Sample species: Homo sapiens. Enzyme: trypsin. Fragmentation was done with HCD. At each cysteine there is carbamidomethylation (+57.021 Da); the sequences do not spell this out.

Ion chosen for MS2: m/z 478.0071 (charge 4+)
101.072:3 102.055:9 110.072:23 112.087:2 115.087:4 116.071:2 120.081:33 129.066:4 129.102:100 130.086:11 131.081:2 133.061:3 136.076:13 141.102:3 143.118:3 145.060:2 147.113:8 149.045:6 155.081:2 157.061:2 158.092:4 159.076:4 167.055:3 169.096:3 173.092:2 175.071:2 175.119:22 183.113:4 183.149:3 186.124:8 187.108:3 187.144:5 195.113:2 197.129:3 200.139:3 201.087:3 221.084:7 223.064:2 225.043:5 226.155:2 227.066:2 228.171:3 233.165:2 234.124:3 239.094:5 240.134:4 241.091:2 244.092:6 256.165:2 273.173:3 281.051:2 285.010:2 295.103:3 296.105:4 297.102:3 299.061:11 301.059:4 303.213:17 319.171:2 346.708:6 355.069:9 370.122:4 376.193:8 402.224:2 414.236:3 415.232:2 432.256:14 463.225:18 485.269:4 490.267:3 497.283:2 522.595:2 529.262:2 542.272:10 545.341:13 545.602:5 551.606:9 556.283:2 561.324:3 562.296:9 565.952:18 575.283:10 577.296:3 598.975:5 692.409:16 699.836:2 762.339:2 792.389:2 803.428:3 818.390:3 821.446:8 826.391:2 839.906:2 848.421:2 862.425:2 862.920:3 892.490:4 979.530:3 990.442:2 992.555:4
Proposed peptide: VKVGKEDSSSAEFLEKR
Match probability: 98%
Protein: Sorting nexin-1 (SNX1, Q13596) | Position in protein: 222-238 | Order taken from the database: V1-K2, V3-D7
Assignments:
  102.055 immonium E
  112.087 immonium R-17
  120.081 immonium F
  158.092 y1-17
  175.119 y1
  228.171 b2
  273.173 y4(2+)
  303.213 y2
  346.708 y5(2+)
  402.224 y6-18(2+)
  414.236 VGKE internal
  415.232 y3-17
  432.256 y3
  490.267 y8(2+)
  545.341 y4
  577.296 y10(2+)
  692.409 y5
  821.446 y6
  892.490 y7